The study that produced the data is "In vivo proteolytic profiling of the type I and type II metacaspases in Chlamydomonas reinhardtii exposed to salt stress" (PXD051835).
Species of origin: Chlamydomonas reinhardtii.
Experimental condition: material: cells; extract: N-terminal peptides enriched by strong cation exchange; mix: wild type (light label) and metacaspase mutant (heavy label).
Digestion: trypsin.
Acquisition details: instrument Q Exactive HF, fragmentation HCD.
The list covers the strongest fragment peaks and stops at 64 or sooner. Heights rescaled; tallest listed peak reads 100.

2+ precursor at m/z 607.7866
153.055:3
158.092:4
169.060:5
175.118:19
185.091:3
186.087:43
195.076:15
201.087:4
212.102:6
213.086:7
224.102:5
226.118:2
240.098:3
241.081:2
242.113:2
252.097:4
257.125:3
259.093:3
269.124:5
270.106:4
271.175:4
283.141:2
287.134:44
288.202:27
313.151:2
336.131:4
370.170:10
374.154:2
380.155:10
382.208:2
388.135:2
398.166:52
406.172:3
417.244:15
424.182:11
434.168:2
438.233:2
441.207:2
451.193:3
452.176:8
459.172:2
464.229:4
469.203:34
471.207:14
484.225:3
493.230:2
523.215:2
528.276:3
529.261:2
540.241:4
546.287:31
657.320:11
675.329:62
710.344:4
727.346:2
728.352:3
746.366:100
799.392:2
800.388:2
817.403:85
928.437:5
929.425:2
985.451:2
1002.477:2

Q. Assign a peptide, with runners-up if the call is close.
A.
1) [Gln->pyro-Glu]-QTGQAAEEELR, almost certain, 99%

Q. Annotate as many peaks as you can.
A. 746.366 y6+ | 817.403 y7+ | 675.329 y5+ | 398.166 b4+ | 287.134 internal TGQ | 186.087 internal GQ | 469.203 b5+ | 546.287 y4+ | 288.202 y2+ | 175.118 y1+ | 195.076 b2-H2O+ | 417.244 y3+ | 657.320 y5-H2O+ | 370.170 a4+ | 380.155 b4-H2O+ | 452.176 b5-NH3+ | 213.086 b2+ | 928.437 y8-NH3+ | 269.124 internal TGQ-H2O | 271.175 y2-NH3+ | 252.097 b3-H2O+ | 464.229 y8-H2O++ | 270.106 b3+ | 158.092 y1-NH3+ | 201.087 internal AE | 540.241 b6+ | 528.276 y4-H2O+ | 728.352 y6-H2O+ | 451.193 b5-H2O+ | 259.093 internal EE | 185.091 a2+ | 257.125 internal GQA | 800.388 y7-H2O+ isotope | 799.392 y7-H2O+ | 459.172 internal AEEE | 985.451 y9-NH3+ | 441.207 a5+ | 523.215 b6-NH3+ | 242.113 a3+ | 241.081 internal EE-H2O | 388.135 internal EEE | 493.230 y9-NH3++ | 529.261 y4-NH3+ | 1002.477 y9+

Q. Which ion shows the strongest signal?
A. That's y6+ at m/z 746.366, in other words the last 6 residues (AEEELR), charge 1+.

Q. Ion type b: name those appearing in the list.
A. b2, b3, b4, b5 and b6.